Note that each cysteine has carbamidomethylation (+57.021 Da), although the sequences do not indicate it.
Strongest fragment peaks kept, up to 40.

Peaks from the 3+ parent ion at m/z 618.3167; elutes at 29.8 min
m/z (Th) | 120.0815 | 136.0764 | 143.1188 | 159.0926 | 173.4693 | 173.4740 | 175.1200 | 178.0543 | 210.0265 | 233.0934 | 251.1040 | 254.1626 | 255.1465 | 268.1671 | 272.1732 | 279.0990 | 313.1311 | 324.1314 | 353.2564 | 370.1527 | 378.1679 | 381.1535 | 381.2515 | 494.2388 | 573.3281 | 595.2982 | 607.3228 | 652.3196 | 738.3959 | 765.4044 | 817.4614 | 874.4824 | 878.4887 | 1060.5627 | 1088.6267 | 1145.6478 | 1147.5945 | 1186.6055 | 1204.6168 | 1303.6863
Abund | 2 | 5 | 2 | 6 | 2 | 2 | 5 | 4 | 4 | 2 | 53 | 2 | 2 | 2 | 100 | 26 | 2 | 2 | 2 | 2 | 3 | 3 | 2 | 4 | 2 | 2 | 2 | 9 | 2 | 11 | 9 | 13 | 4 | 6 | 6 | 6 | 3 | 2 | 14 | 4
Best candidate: DYVGSWGPLILGHADPR
Probability correct: 99%
Close rivals: n/a
PTMs: none | Theoretical neutral mass: 1851.9268 Da | Share of listed intensity explained: 76% | Cleavages seen: 10 of 16 | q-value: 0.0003 | From protein: Glutamate-1-semialdehyde 2,1-aminomutase (hemL, Q1Q3G1) | Residues: 83-99 | Protein's organism: Kuenenia stuttgartiensis | Observed mass: 1851.928 Da
Explained peaks: Imm-Y 136.0764 | Imm-W 159.0926 | y1 175.1200 | a2 251.1040 | y2-H2O 254.1626 | y2-NH3 255.1465 | int GPL 268.1671 | y2 272.1732 | b2 279.0990 | int HAD 324.1314 | b3 378.1679 | int GHAD 381.1535 | int GPLI 381.2515 | y11^2+ 573.3281 | y5 595.2982 | y6 652.3196 | y14^2+ 738.3959 | y7 765.4044 | y8 878.4887 | y10 1088.6267 | y11 1145.6478

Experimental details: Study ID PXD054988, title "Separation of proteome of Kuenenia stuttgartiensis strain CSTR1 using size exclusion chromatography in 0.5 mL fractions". Sample source (organism): Candidatus Kuenenia stuttgartensis. Conditions of this sample: run type: fraction series; strain: CSTR1; material: cell extract; extract: size exclusion fraction F18 (0.5 mL); fraction: F18. Digestion protease: trypsin. The peptide ions were fragmented by HCD; the mass spectrometer was Orbitrap Fusion.